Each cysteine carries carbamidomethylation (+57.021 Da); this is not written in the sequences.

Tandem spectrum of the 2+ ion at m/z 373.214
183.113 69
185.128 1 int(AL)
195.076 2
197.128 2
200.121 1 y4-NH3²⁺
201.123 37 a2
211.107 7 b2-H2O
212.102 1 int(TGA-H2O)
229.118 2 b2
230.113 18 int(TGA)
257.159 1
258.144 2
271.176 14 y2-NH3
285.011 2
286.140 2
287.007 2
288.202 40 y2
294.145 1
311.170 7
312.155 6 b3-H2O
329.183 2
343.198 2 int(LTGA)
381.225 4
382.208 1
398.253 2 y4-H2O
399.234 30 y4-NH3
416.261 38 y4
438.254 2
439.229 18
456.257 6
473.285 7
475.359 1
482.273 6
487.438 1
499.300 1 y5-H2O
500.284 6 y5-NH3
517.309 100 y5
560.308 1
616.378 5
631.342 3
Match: DLTGALR (0.50); EVTAGLR (0.05)
More than one sequence is compatible with the scan.

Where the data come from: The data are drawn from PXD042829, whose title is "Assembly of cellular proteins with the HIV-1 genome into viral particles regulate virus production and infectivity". Derived from Homo sapiens. Experimental condition: strain: SupT1; material: virion RNA interactome capture eluate (oligo(dT) capture of purified viral particles). The protein sample was treated with trypsin for digestion. Tandem mass spectra were obtained on Q Exactive. Fragment peaks have been charge-reduced to 1+ wherever their charge could be determined.